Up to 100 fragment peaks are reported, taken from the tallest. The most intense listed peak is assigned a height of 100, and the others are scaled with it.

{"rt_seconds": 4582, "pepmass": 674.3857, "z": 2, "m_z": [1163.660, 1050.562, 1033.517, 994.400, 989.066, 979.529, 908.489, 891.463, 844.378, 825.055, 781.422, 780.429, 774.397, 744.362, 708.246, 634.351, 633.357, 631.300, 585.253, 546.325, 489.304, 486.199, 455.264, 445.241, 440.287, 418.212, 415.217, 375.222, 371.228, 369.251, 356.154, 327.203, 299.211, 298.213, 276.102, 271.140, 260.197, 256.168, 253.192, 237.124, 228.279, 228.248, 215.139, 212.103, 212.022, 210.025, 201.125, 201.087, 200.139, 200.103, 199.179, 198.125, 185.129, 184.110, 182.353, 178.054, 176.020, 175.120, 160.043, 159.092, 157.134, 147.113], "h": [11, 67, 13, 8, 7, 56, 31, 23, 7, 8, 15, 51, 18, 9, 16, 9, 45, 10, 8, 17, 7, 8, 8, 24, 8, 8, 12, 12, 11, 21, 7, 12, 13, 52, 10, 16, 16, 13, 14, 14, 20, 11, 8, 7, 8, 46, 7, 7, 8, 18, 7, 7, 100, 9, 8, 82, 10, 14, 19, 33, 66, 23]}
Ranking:
1. ALIAAQFSGTQIK (near certain)
Elemental formula: C61H102N16O18
Matched intensity: 53%
Measured neutral mass: 1346.757 Da
Interpreted peaks: y1 147.113, y2 260.197, y4 489.304, y5 546.325, y6 633.357, y7 780.429, y8 908.489, y9 979.529, y10 1050.562, b2 185.129, b3 298.213, b4 369.251, b5 440.287, y3-NH3 371.228, y8-NH3 891.463, a2 157.134, internal-AQ 200.103, internal-IAA 256.168, internal-AAQ 271.140, internal-AAQF 418.212

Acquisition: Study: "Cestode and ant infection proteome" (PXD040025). The biological material was derived from Temnothorax nylanderi. The sample was digested using trypsin. Note that the data were acquired on Q Exactive HF with HCD fragmentation.